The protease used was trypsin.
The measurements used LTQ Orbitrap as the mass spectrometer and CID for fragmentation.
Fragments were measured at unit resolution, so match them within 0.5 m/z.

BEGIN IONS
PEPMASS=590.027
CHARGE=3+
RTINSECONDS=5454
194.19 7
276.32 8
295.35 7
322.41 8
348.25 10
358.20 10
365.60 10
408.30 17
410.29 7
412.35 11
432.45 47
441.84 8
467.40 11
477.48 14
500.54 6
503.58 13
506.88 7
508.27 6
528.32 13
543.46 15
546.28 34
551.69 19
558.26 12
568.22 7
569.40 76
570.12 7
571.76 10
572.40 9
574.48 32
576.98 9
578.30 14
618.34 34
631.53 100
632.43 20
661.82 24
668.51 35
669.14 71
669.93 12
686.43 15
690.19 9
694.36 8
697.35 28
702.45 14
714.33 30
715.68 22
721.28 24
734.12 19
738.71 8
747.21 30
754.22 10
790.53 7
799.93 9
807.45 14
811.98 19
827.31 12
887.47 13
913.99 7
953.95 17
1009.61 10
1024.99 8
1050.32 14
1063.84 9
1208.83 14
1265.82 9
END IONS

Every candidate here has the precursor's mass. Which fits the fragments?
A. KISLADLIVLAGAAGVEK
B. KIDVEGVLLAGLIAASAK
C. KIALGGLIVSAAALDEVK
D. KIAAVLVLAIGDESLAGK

A, namely KISLADLIVLAGAAGVEK.

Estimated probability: 99%
Identified fragments: 631.53 y7, 569.40 b11++, 669.14 b14++, 432.45 y4, 574.48 y6, 747.21 b16++, 632.43 y7 13C, 811.98 b17++ or y17-H2O++, 408.30 y9++, 953.95 b9, 702.45 y8, 477.48 b9++, 503.58 y5, 1265.82 b13, 276.32 y2